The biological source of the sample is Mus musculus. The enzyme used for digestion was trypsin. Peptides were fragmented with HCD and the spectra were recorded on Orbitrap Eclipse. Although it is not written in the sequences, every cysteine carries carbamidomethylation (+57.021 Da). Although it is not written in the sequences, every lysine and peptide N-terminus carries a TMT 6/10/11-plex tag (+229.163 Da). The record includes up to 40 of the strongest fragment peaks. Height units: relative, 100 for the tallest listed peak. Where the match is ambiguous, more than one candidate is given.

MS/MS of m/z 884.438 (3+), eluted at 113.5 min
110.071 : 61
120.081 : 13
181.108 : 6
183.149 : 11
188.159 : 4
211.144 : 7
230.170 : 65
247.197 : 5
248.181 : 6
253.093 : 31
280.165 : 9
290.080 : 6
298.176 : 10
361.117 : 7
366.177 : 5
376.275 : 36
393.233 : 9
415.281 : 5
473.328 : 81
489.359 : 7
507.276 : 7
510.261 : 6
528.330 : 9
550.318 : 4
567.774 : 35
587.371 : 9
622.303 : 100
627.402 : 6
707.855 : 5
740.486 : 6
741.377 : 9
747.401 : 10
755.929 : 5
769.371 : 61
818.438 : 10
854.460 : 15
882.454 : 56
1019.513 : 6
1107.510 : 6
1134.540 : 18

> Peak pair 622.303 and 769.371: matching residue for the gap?
Gap 147.068: phenylalanine (F), residue mass 147.068.

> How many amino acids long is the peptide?
18 residues long.

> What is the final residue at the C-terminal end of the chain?
K (lysine).

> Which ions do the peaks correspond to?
{"376.28": "y1", "473.33": "y2", "587.37": "y3", "747.40": "y4", "818.44": "y5", "1107.51": "y7", "393.23": "b1", "507.28": "b2", "622.30": "b3", "769.37": "b4", "882.45": "b5", "1019.51": "b6", "510.26": "b6^2", "1134.54": "b7", "567.77": "b7^2", "741.38": "a4", "854.46": "a5", "183.15": "int PL-CO", "211.14": "int PL", "253.09": "int HD", "280.17": "int PLS-H2O", "290.08": "int CE", "298.18": "int PLS", "361.12": "int CEA", "366.18": "int LHD", "110.07": "immonium H", "120.08": "immonium F", "230.17": "cleaved tag"}

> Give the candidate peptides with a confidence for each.
YNDFLHDPLSLCEACNPK (0.99)

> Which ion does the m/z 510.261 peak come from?
The peak at m/z 510.261 comes from b6^2, that is, the first 6 residues (YNDFLH), charge 2+.

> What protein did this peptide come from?
Putative phospholipase B-like 2 (Plbd2, Q3TCN2), residues 486 to 503.

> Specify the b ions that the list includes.
b1, b2, b3, b4, b5, b6 and b7.